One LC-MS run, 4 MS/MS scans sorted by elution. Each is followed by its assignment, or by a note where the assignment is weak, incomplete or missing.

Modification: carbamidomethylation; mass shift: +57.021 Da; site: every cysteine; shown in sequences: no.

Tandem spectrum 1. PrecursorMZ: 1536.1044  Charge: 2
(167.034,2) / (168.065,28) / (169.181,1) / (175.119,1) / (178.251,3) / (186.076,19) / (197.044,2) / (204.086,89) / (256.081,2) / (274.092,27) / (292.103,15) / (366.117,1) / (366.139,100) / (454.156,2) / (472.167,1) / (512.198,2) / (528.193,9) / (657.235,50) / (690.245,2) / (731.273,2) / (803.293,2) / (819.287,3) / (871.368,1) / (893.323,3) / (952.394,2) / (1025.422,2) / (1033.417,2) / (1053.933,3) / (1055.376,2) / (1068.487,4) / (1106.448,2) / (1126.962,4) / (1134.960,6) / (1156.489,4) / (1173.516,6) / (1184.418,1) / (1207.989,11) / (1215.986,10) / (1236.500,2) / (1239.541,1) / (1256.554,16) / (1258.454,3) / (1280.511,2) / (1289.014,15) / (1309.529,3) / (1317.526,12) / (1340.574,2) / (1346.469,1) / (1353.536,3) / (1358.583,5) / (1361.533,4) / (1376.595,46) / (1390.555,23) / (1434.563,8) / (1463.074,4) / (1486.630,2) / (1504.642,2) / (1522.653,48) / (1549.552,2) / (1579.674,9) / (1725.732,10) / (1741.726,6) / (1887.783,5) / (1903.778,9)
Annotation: no ion series assigned
Candidate peptides: none found

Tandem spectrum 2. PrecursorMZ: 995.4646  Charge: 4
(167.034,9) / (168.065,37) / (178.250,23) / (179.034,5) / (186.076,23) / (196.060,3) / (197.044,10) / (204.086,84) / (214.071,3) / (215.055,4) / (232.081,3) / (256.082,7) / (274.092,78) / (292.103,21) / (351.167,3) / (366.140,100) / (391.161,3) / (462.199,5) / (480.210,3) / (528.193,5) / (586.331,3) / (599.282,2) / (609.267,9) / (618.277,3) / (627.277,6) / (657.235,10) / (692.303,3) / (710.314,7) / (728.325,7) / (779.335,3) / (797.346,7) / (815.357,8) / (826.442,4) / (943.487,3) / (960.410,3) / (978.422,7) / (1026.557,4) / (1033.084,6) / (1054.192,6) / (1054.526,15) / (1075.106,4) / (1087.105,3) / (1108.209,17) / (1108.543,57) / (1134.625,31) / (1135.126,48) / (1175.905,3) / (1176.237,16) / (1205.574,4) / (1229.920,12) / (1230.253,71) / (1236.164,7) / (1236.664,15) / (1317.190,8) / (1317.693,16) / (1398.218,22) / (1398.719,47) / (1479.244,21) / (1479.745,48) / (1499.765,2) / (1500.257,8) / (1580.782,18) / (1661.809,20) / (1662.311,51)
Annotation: no ion series assigned
Candidate peptides: unidentified

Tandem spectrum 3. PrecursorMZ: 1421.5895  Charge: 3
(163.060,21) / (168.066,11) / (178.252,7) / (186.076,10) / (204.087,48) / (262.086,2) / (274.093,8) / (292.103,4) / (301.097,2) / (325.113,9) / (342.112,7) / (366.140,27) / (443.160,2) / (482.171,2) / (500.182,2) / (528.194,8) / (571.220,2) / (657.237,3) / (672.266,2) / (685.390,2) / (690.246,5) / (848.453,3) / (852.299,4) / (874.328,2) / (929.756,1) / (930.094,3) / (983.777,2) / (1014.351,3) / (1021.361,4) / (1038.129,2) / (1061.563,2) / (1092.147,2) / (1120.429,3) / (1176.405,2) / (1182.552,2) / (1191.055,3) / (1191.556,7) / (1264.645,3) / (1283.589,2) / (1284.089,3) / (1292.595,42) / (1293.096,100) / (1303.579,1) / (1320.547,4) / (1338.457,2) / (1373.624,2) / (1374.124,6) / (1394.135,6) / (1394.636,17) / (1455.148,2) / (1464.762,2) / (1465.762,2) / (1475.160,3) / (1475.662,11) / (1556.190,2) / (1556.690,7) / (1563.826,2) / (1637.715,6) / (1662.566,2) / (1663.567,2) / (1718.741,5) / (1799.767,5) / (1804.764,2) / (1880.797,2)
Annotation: 342.112 [y2 +CY], 443.160 [y3 +T], 500.182 [y4 +G], 571.220 [y5 +A], 672.266 [y6 +T], 874.328 [y8 +SD], 1021.361 [y9 +M(ox)], 1120.429 [y10 +V], 1320.547 [y12 +SL], 685.390 [b7], 848.453 [b8 +Y], 1061.563 [b10 +NV], 482.171 [y4-H2O], 168.066 [oxonium HexNAc-2H2O], 186.076 [oxonium HexNAc-H2O], 204.087 [oxonium HexNAc], 274.093 [oxonium NeuAc-H2O], 292.103 [oxonium NeuAc], 366.140 [oxonium HexHexNAc], 528.194 [oxonium Hex2HexNAc], 657.237 [oxonium HexHexNAcNeuAc], 929.756 [Y2+++], 983.777 [Y3+++], 1191.055 [Y0++], 1292.595 [Y1++], 1394.135 [Y2++], 1475.160 [Y3++], 1556.190 [Y4++], 262.086 [int TC], 930.094 [Y2+++ 13C], 1191.556 [Y0++ 13C], 1293.096 [Y1++ 13C], 1394.636 [Y2++ 13C], 1556.690 [Y4++ 13C]
Candidate peptides:
  STGKPTLYNVSLVM(ox)SDTAGTCY with an N-glycan of about 1882 Da, composition not settled 90%

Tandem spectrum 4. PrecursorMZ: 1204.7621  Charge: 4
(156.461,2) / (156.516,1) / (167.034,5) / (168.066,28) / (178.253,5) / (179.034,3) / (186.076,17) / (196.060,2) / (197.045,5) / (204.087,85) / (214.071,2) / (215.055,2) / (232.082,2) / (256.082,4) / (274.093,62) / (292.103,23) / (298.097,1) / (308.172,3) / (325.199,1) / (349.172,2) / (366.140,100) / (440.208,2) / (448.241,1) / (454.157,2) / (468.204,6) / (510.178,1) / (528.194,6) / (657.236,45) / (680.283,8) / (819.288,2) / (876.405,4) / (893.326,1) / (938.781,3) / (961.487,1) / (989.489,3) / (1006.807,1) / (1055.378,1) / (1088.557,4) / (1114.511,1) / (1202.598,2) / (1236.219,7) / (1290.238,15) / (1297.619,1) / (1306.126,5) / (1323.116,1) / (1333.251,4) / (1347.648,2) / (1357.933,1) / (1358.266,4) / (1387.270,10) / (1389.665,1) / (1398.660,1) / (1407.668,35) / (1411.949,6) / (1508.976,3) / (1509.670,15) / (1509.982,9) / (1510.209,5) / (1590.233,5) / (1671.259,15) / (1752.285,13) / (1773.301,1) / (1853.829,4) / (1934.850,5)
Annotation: 349.172 [y3 +SDK], 448.241 [y4 +V], 308.172 [b3 +LGH], 468.204 [b4 +C], 680.283 [b6 +PD], 876.405 [b8 +PV], 989.489 [b9 +L], 1088.557 [b10 +V], 1202.598 [b11 +N], 440.208 [a4], 961.487 [a9], 168.066 [oxonium HexNAc-2H2O], 186.076 [oxonium HexNAc-H2O], 204.087 [oxonium HexNAc], 274.093 [oxonium NeuAc-H2O], 292.103 [oxonium NeuAc], 366.140 [oxonium HexHexNAc], 528.194 [oxonium Hex2HexNAc], 657.236 [oxonium HexHexNAcNeuAc], 938.781 [Y1+++], 1114.511 [Y4+++], 1306.126 [Y0++], 1407.668 [Y1++], 1590.233 [Y3++], 1671.259 [Y4++], 1752.285 [Y5++], 298.097 [int HC], 510.178 [int HCPD]
Candidate peptides:
  LGHCPDPVLVNGEFSSSGPVN(HexNAc4Hex5NeuAc2)VSDK 90%
Cleavages seen: 9 of 24
Protein's organism: Homo sapiens
Order taken from the database: L1-H3, P5-D6, P7-V8, G12-N21, S23-K25

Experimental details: This one is from Homo sapiens. For digestion, trypsin was used. Fragmentation by HCD; spectra measured on Orbitrap Fusion Lumos.